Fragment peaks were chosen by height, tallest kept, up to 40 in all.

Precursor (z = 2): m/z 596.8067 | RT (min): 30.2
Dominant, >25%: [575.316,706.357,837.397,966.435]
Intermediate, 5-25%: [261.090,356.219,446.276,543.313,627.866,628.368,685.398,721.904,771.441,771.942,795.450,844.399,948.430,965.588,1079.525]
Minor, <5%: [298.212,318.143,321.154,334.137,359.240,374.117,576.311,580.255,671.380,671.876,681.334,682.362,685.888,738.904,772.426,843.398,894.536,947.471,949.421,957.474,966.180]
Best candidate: LLEMMESLAR
Est. probability: 0.99
Lower-ranked matches: none
Molecular formula: C50H89N13O16S2; Bonds covered: 7 of 9; From protein: Conserved domain protein (MXAN_1034, Q1DDH8); Protein positions: 118-127; Organism: Myxococcus xanthus; Order not shown by the fragments: L8-R10
What each peak is:
966.435: y8
837.397: y7
706.357: y6
575.316: y5
446.276: y4
356.219: b3
1079.525: y9
948.430: y8-H2O
261.090: internal EM
949.421: y8-NH3
359.240: y3

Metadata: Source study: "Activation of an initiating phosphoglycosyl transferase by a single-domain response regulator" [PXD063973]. Material from Myxococcus xanthus DK 1622 was analysed. Recorded for this sample: strain: DK1622 background; material: cells. Enzymatic digestion was performed using trypsin. Note that the data were acquired on Orbitrap Exploris 480 with HCD fragmentation.